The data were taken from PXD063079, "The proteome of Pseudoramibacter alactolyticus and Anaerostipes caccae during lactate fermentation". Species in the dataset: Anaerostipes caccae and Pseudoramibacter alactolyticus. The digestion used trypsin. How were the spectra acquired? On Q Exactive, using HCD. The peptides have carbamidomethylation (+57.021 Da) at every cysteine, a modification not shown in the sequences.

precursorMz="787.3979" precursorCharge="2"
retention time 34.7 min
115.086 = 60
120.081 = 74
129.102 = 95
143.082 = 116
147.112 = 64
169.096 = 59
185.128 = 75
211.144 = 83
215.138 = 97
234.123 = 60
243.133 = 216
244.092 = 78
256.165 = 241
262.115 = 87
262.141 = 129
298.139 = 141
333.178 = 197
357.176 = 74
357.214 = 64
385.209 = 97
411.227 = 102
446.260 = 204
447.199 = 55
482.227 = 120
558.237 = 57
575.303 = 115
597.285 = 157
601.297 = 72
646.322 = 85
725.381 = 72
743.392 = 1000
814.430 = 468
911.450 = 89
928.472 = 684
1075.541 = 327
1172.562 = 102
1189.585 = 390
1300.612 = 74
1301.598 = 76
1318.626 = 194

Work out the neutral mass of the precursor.
1572.781 Da = 2 × (m/z − 1.00728).

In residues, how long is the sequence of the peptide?
15 residues in total.

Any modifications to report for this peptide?
Modifications to report: none.

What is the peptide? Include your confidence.
AALENFNAPAELADK
Confidence in the match: confident, 99%
Alternative assignments: none

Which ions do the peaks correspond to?
y1 at 147.112, y2 at 262.141, y3 at 333.178, y4 at 446.260, y5 at 575.303, y7 at 743.392, y8 at 814.430, y9 at 928.472, y10 at 1075.541, y11 at 1189.585, y12 at 1318.626, b2 at 143.082, b3 at 256.165, b4 at 385.209, b6 at 646.322, y1-H2O at 129.102, y7-H2O at 725.381, y9-NH3 at 911.450, y11-NH3 at 1172.562, y12-H2O at 1300.612, y12-NH3 at 1301.598, b5-NH3 at 482.227, a2 at 115.086, a4 at 357.214, int AP at 169.096, int AL at 185.128, int LE-CO at 215.138, int LE at 243.133, int EN at 244.092, int PAE at 298.139, int LEN at 357.176, int PAEL at 411.227, int NFNA at 447.199, int PAELAD at 597.285, Imm-F at 120.081

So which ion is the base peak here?
m/z 743.392 represents y7, namely the last 7 residues (PAELADK), charge 1+.

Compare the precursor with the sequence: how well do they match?
Calculation gives m/z 787.3965, hence an error of +1.8 ppm.

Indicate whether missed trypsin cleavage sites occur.
Missed sites: 0.

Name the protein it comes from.
Pyruvate:ferredoxin oxidoreductase (nifJ, E6MEU9, Pseudoramibacter alactolyticus), residues 937 to 951.